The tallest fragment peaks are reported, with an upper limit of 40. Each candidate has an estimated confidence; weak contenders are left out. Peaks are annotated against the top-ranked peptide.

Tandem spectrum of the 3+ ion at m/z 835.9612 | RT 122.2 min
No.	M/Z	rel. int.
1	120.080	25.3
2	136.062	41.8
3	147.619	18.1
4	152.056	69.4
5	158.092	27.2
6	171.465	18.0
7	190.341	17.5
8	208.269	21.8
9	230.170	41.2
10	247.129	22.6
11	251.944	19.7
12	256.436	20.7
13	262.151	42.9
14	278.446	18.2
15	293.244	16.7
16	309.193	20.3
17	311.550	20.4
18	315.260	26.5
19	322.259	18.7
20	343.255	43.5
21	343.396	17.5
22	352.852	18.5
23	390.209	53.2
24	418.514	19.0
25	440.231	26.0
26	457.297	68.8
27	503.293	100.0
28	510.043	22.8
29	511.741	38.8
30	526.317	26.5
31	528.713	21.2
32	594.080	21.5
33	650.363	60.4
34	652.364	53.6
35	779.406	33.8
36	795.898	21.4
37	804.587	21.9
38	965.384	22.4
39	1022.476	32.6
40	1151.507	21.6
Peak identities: 120.08 imm F, 158.09 y(1)-NH3, 230.17 tag ion, 262.15 y(2), 315.26 a(1), 343.26 b(1), 390.21 y(3), 457.30 b(2), 503.29 y(4), 526.32 b(3)-H3PO4, 650.36 y(5), 779.41 y(6)
Match: [TMT6plex]-INS[Phospho]S[Phospho]GES[Phospho]GDES[Phospho]DEFLQSR (85%)
Chemical formula: C86[13C]4H145N24[15N]O50P4 | Calculated monoisotopic mass: 2504.8627 Da | Mass error: -0.4 ppm | Share of listed intensity explained: 44% | Backbone bonds with an ion: 7 of 17 | Source protein: Eukaryotic translation initiation factor 5B (EIF5B, O60841) | Protein positions: 180-197 | Stretches of unproven order: S3-D12, S17-R18

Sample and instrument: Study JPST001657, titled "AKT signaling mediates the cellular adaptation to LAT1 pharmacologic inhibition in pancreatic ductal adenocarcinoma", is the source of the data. Sample origin: Homo sapiens. Sample details: strain: MIA PaCa-2; material: cells. The protease here was trypsin. Data acquired on Q Exactive.